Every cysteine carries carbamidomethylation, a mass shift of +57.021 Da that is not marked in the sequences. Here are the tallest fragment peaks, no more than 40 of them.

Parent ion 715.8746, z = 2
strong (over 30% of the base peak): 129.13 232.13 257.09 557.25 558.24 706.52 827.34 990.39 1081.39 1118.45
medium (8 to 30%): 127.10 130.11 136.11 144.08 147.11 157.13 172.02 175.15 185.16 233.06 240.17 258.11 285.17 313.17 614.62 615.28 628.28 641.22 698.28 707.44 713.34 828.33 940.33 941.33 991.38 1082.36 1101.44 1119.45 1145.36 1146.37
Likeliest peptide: ALQQYNGVPLDGR
Assignment confidence: 0.99
PTMs: none
Calculated mass: 1429.7314 Da
Matched intensity: 53%
Cleavages seen: 8 of 12
Protein: RRM domain-containing protein (A0A913XAA8)
Species: Exaiptasia diaphana
Observed mass: 1429.735 Da
Assigned peaks: {"imm. Y": 136.11, "a2 or y1-H2O": 157.13, "y1": 175.15, "b2": 185.16, "y2": 232.13, "a3": 285.17, "b3": 313.17, "y5": 557.25, "y5 13C": 558.24, "precursor-H2O++": 706.52, "y7": 713.34, "y8": 827.34, "y8 13C": 828.33, "y9": 990.39, "y9 13C": 991.38, "y10-NH3": 1101.44, "y10": 1118.45, "y10 13C": 1119.45}

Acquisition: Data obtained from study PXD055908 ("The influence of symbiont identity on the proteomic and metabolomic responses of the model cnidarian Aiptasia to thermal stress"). The biological source of the sample is Exaiptasia diaphana. Sample details: material: host tissue fraction (symbionts removed). Digestion: trypsin. Precursors were fragmented using HCD; instrument: Orbitrap Fusion Lumos. MS2 resolution: low (0.5 m/z tolerance).